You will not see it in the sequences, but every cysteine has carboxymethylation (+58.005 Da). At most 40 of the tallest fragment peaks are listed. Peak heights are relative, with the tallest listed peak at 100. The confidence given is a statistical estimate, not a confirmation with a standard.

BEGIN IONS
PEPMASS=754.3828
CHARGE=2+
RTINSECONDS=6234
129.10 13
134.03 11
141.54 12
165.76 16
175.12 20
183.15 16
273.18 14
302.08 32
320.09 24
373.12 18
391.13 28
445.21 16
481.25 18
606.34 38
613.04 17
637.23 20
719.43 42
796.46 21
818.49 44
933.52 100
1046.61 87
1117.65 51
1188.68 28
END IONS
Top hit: CSAAALDVLANVFR - near certain, 99%
PTMs: only the fixed ones; Explained intensity: 76%; Bond coverage: 8 of 13; Organism: Mus musculus; Residues whose order the peaks leave open: C1-A3, A10-F13
Annotation: {"a1": 134.03, "y1": 175.12, "b3-H2O": 302.08, "b3": 320.09, "b4-H2O": 373.12, "b4": 391.13, "y5": 606.34, "y6": 719.43, "y7": 818.49, "y8": 933.52, "y9": 1046.61, "y10": 1117.65, "y11": 1188.68}

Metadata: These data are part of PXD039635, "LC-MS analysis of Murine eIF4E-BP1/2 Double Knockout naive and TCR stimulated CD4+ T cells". Organism(s): Mus musculus. The proteins were cleaved with trypsin. The instrument in this experiment was Orbitrap Fusion.